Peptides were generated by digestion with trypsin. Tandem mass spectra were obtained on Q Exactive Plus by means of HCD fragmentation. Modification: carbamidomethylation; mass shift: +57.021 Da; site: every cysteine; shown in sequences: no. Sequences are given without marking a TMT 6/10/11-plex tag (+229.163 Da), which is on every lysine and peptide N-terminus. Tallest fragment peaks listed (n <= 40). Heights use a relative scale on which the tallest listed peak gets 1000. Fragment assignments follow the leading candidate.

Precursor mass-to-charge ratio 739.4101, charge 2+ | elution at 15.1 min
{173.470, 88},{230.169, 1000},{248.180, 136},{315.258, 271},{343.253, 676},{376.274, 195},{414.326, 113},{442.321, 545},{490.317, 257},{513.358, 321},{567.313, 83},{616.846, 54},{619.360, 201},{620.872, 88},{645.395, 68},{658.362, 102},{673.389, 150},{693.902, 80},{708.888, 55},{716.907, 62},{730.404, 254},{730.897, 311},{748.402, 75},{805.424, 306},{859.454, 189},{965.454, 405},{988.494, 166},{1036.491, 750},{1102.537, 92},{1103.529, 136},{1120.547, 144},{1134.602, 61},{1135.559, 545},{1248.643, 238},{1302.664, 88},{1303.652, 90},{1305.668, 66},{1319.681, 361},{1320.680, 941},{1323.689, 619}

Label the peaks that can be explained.
376.274 y(1), 490.317 y(2), 619.360 y(3), 748.402 y(4), 805.424 y(5), 965.454 y(6), 1036.491 y(7), 1135.559 y(8), 343.253 b(1), 442.321 b(2), 513.358 b(3), 673.389 b(4), 730.404 b(5), 859.454 b(6), 988.494 b(7), 1102.537 b(8), 315.258 a(1), 414.326 a(2), 645.395 a(4), 730.897 parent-NH3++, 230.169 cleaved tag

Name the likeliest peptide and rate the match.
  LVACGEENK	high, 90%

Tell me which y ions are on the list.
y1, y2, y3, y4, y5, y6, y7 and y8.

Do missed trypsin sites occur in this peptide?
No.